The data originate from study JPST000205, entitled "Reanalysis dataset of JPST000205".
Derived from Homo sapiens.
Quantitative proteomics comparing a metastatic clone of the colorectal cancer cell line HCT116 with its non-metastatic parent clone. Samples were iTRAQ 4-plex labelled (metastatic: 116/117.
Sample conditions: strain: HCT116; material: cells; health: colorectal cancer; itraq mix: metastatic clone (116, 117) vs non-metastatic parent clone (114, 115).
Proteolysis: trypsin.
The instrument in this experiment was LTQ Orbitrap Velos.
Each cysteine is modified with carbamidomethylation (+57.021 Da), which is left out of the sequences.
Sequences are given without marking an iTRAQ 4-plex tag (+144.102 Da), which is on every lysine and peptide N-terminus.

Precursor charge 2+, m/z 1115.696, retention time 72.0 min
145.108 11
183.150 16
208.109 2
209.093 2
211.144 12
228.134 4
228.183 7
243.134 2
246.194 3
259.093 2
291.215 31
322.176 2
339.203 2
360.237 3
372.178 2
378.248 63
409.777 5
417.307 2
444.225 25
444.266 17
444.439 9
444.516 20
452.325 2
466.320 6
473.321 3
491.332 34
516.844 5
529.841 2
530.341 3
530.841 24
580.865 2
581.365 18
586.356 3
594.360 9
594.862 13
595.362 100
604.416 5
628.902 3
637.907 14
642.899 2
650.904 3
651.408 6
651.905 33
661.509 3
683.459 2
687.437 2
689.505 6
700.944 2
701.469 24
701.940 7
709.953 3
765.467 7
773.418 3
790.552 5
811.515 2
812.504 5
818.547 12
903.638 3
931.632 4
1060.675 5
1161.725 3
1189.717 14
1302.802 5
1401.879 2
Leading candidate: KKELEEIVQPIISK, 99%
Calculated mass: 2229.3795 Da
Share of listed intensity explained: 51%
Protein: Endoplasmic reticulum chaperone BiP (HSPA5, P11021)
Neutral mass: 2229.377 Da
Order not fixed by the main ion series: none
Fragment assignments:
ion	m/z
cleaved tag	145.108
int(PI-28)	183.150
int(PI)	211.144
int(VQ)	228.134
int(EL)	243.134
int(EE)	259.093
y1	291.215
int(QPI)	339.203
y2-18	360.237
int(ELE)	372.178
y2	378.248
b1	417.307
y3-18	473.321
y3	491.332
y4	604.416
b7-18^2	642.899
b7^2	651.905
a2	661.509
y5-18	683.459
b2	689.505
y5	701.469
b9^2	765.467
a3	790.552
y6-18	811.515
y6-17	812.504
b3	818.547
a4	903.638
b4	931.632
b5	1060.675
a6	1161.725
b6	1189.717
b7	1302.802
b8	1401.879